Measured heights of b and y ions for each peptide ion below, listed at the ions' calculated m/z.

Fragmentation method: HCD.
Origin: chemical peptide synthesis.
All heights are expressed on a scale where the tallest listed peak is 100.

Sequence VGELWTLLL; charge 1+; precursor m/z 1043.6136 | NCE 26
245.186, 6 y2
286.140, 11 b3
399.224, 26 b4
585.303, 38 b5
645.397, 16 y5
686.351, 46 b6
799.435, 100 b7
912.519, 76 b8

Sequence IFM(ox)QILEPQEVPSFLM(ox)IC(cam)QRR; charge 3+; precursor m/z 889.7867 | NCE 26
175.119, 1 y1
261.160, 5 b2
310.158, 1 y4^2
408.195, 11 b3
440.218, 1 y6^2
536.254, 20 b4
613.810, 1 y9^2
649.338, 17 b5
662.337, 5 y10^2
711.871, 3 y11^2
762.422, 5 b6
776.392, 2 y12^2
840.421, 1 y13^2
888.948, 100 y14^2
891.464, 7 b7
953.469, 42 y15^2
992.513, 1 y7
1010.011, 88 y16^2
1066.553, 21 y17^2
1116.576, 1 b9
1130.583, 18 y18^2
1204.100, 5 y19^2
1245.618, 1 b10
1277.634, 1 y20^2
1323.666, 1 y10

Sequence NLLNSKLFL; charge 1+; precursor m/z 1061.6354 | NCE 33
228.134, 100 b2
279.170, 9 y2
341.218, 82 b3
455.261, 21 b4
520.349, 20 y4
542.293, 27 b5
607.381, 14 y5
670.388, 17 b6
721.424, 10 y6
783.472, 71 b7
834.508, 4 y7
930.541, 19 b8

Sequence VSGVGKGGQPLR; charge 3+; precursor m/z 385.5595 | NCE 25
175.119, 5 y1
187.108, 9 b2
244.129, 1 b3
378.230, 5 y7^2
385.256, 8 y3
406.741, 20 y8^2
456.275, 6 y9^2
484.785, 46 y10^2
528.301, 100 y11^2
570.336, 3 y5
627.357, 23 y6
755.452, 2 y7
812.474, 7 y8

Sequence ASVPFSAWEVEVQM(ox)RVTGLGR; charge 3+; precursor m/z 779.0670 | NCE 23
159.076, 2 b2
175.119, 1 y1
258.145, 3 b3
355.198, 1 b4
517.282, 1 y9^2
566.816, 2 y10^2
631.338, 3 y11^2
660.335, 1 b7
680.872, 5 y12^2
745.393, 8 y13^2
838.433, 14 y14^2
846.414, 1 b8
873.951, 8 y15^2
917.467, 18 y16^2
991.002, 9 y17^2
1039.528, 100 y18^2
1089.062, 2 y19^2

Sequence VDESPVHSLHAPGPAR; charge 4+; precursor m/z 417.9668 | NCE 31
175.119, 35 y1
215.103, 13 b2
246.156, 8 y2
249.145, 51 y5^2
343.209, 7 y3
353.193, 18 y7^2
400.230, 23 y4
413.563, 11 y12^3
453.251, 6 y9^2
497.283, 100 y5
521.781, 43 y10^2
523.930, 12 y15^3
551.270, 7 b10^2
568.320, 26 y6
571.315, 10 y11^2
619.841, 26 y12^2
663.357, 22 y13^2
705.379, 18 y7
818.463, 9 y8
905.495, 7 y9

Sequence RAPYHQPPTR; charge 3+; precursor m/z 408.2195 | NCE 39
175.119, 36 y1
228.146, 19 b2
373.219, 25 y3
470.272, 93 y4
488.262, 100 b4
598.331, 15 y5
625.320, 35 b5

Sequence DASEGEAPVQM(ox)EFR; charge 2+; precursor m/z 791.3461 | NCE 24
187.071, 10 b2
274.103, 13 b3
403.146, 13 b4
461.726, 11 y7^2
589.210, 12 b6
660.247, 31 b7
922.445, 100 y7
993.482, 38 y8
1122.525, 11 y9
1179.546, 20 y10

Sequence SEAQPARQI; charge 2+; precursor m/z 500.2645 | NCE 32
132.102, 1 y1
217.082, 42 b2
260.160, 1 y2
288.119, 13 b3
292.679, 7 y5^2
416.178, 2 b4
416.262, 2 y3
487.299, 3 y4
584.352, 100 y5
712.410, 10 y6
740.369, 1 b7
783.447, 23 y7
868.427, 1 b8

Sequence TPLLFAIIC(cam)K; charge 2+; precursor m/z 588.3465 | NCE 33
147.113, 36 y1
199.108, 42 b2
307.143, 68 y2
312.192, 73 b3
420.228, 47 y3
425.276, 29 b4
533.312, 29 y4
537.823, 47 y9^2
572.344, 14 b5
604.349, 51 y5
751.417, 100 y6
864.501, 82 y7
977.585, 46 y8

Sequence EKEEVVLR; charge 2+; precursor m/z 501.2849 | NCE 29
175.119, 15 y1
258.145, 4 b2
288.203, 15 y2
387.187, 7 b3
387.271, 28 y3
436.764, 26 y7^2
486.340, 29 y4
516.230, 1 b4
615.382, 41 y5
744.425, 100 y6

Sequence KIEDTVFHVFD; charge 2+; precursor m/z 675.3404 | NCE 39
134.045, 9 y1
242.186, 18 b2
281.113, 42 y2
371.229, 14 b3
380.182, 4 y3
485.753, 28 b8^2
486.256, 32 b4
517.241, 29 y4
587.304, 12 b5
664.309, 10 y5
686.372, 40 b6
833.440, 100 b7
970.499, 14 b8
979.452, 2 y8
1069.568, 2 b9
1108.495, 4 y9
1221.579, 2 y10

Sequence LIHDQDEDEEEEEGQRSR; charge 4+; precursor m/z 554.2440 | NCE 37
175.119, 18 y1
209.630, 2 y3^2
240.134, 8 b4^2
262.151, 12 y2
302.170, 38 y5^2
361.677, 13 b6^2
364.234, 24 b3
366.691, 32 y6^2
431.212, 55 y7^2
479.261, 18 b4
495.734, 99 y8^2
560.255, 100 y9^2
603.332, 6 y5
607.320, 9 b5
624.776, 68 y10^2
663.267, 4 y16^3
682.290, 72 y11^2
722.347, 36 b6
746.811, 11 y12^2
804.324, 3 y13^2
851.389, 9 b7
925.867, 6 y15^2
966.416, 20 b8
1095.459, 5 b9